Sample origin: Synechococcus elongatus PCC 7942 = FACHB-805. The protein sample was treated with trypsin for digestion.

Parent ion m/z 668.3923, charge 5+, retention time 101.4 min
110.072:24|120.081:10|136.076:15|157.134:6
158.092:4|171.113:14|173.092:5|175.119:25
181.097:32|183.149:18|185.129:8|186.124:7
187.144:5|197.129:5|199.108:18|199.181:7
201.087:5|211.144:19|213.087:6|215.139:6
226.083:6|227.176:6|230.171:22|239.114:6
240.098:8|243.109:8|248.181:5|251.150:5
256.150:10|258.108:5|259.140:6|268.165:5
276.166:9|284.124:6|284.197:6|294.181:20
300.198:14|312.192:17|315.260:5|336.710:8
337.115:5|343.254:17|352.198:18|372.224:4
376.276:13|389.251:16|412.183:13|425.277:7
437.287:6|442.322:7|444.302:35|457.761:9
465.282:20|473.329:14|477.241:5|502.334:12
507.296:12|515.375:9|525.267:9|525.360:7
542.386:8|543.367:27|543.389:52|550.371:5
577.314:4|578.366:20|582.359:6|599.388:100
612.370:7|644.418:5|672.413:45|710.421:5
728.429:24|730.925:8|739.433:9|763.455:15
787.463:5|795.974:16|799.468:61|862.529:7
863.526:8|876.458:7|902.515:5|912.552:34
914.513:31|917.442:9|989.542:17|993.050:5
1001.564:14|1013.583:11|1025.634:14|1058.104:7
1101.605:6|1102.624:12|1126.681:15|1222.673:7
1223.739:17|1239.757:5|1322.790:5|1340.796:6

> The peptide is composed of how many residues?
Number of residues: 28.

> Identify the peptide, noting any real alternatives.
[TMT6plex]-LTVEQNVILTHIPDAQLPTLLAEPLLTR - 99%

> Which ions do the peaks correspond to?
599.39 is y5, 799.47 is y7, 672.41 is b4, 444.30 is b2, 912.55 is y8, 181.10 is int PT-H2O, 914.51 is b6, 543.37 is b3, 175.12 is y1, 110.07 is H immonium, 728.43 is y6, 230.17 is cleaved tag, 294.18 is int LPT-H2O, 465.28 is int ILTH, 211.14 is int IP, 183.15 is int IP-CO, 199.11 is int PT, 352.20 is int LTH, 343.25 is b1, 1223.74 is y11, 312.19 is int LPT, 795.97 is b12 2+, 389.25 is y3, 1001.56 is b16 2+, 171.11 is int PT-CO, 1025.63 is y9, 300.20 is y5 2+, 412.18 is int PDAQ, 502.33 is y4, 1013.58 is b7, 276.17 is y2, 525.27 is int PDAQL, 515.38 is a3, 739.43 is b11 2+, 240.10 is int EQ-H2O, 730.93 is b11-NH3 2+, 185.13 is int LA, 243.11 is int QN, 186.12 is y3-H2O 2+, 199.18 is int IL-CO, 612.37 is y11 2+, 425.28 is int LPTL, 1058.10 is b17 2+, 525.36 is b3-H2O, 284.12 is int PDA, 582.36 is y5-NH3, 227.18 is int IL, 157.13 is int LA-CO, 213.09 is int PD, 215.14 is int LT, 259.14 is y2-NH3, 1340.80 is b10, 239.11 is int TH, 251.15 is int HI, 173.09 is int AE-CO, 1322.79 is b10-H2O, 201.09 is int AE, 315.26 is a1, 787.46 is b12-NH3 2+, 197.13 is int LT-H2O, 1239.76 is b9, 710.42 is y6-H2O, 993.05 is b16-NH3 2+, 644.42 is a4, 258.11 is int EQ, 187.14 is int LT-CO, 158.09 is y1-NH3, 372.22 is y3-NH3

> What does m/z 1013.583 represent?
Identity of m/z 1013.583: b7 - the first 7 residues (LTVEQNV), charge 1+.

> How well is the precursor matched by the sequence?
From the calculated m/z, 668.3918, an error of +0.8 ppm follows.

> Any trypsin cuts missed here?
No.